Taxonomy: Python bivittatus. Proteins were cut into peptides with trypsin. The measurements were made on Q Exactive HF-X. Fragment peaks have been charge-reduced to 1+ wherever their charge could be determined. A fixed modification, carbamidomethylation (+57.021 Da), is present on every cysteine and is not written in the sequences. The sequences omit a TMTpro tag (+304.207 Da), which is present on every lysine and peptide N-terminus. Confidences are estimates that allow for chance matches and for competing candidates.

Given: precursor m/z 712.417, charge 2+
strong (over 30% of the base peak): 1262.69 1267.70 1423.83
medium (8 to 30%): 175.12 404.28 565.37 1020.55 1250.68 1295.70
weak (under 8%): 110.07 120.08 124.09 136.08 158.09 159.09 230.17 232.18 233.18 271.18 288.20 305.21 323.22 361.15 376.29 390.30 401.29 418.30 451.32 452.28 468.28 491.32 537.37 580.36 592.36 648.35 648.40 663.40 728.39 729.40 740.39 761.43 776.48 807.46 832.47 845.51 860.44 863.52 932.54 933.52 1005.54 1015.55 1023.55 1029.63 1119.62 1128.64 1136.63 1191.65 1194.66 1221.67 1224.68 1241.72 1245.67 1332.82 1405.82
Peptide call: VSTALSCLLR
Confidence in the match: 99%
Runners-up: nothing close
Chemical formula: C55[13C]7H111N15[15N]2O18S; Theoretical neutral mass: 1422.8189 Da; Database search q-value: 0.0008; Source protein: RNA 3'-terminal phosphate cyclase (RTCA, A0A9F2KTB3); Location: 17-26
Fragment ions:
- y1, 175.12
- y2, 288.20
- y3, 401.29
- y5, 648.35
- y6, 761.43
- y7, 832.47
- y8, 933.52
- y9, 1020.55
- b1, 404.28
- b2, 491.32
- b3, 592.36
- b4, 663.40
- b5, 776.48
- b6, 863.52
- b7, 1023.55
- b8, 1136.63
- y1-NH3, 158.09
- y2-NH3, 271.18
- b6-H2O, 845.51
- b7-H2O, 1005.54
- a1, 376.29
- precursor, 1423.83
- tag ion, 305.21